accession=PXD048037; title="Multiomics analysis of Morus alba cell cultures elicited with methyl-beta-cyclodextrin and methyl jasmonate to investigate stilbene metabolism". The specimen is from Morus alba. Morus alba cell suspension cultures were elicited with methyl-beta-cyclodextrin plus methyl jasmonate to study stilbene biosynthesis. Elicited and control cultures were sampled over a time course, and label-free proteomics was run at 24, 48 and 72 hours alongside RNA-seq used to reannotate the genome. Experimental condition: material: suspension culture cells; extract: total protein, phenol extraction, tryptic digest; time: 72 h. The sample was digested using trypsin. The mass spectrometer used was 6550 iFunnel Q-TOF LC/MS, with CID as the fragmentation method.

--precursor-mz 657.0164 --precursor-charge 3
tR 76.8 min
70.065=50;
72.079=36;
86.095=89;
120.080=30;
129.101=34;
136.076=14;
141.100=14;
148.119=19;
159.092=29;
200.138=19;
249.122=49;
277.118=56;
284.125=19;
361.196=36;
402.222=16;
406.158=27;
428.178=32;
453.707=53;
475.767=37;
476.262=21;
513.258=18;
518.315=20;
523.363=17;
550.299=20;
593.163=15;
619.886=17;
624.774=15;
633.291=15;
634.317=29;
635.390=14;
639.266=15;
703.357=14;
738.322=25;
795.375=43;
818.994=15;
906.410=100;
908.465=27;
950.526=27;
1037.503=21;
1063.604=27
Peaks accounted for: 361.20 is y(2), 738.32 is y(5), 906.41 is y(7), 453.71 is y(7)²⁺, 624.77 is y(10)²⁺, 200.14 is b(2), 523.36 is b(5), 950.53 is b(9), 475.77 is b(9)²⁺, 1063.60 is b(10), 284.13 is PAD internal, 428.18 is PTND internal, 70.07 is immonium P, 86.10 is immonium L/I, 120.08 is immonium F, 159.09 is immonium W
Proposed sequence: KAPILPTNDLPADFDWR, leaning, 80%; else something else, doubtful, 20%